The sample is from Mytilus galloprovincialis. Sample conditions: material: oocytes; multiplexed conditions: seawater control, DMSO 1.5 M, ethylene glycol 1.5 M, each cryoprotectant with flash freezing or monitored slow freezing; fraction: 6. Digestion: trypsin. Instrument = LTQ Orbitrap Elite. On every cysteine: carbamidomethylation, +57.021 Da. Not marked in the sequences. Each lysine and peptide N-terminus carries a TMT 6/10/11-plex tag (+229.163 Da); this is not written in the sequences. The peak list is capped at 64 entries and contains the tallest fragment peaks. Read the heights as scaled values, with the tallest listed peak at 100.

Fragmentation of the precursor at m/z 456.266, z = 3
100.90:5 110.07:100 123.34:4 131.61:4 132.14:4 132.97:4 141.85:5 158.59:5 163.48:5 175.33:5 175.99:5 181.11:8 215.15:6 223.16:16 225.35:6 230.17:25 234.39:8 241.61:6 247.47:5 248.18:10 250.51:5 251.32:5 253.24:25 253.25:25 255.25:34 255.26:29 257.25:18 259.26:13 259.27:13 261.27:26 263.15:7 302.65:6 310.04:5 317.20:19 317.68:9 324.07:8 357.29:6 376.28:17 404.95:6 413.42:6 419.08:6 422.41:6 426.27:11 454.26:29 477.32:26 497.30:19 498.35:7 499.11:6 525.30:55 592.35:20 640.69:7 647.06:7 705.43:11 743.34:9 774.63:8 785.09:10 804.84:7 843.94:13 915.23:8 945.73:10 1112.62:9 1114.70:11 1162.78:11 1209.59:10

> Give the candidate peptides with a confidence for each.
SHAHIDTK
Confidence in the match: 0.99

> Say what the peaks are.
110.07 is Imm-H | 230.17 is whole tag | 263.15 is b3(2+) | 317.20 is b1 | 376.28 is y1 | 426.27 is a2 | 454.26 is b2 | 477.32 is y2 | 497.30 is a3 | 525.30 is b3 | 592.35 is y3 | 705.43 is y4

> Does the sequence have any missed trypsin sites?
It has none.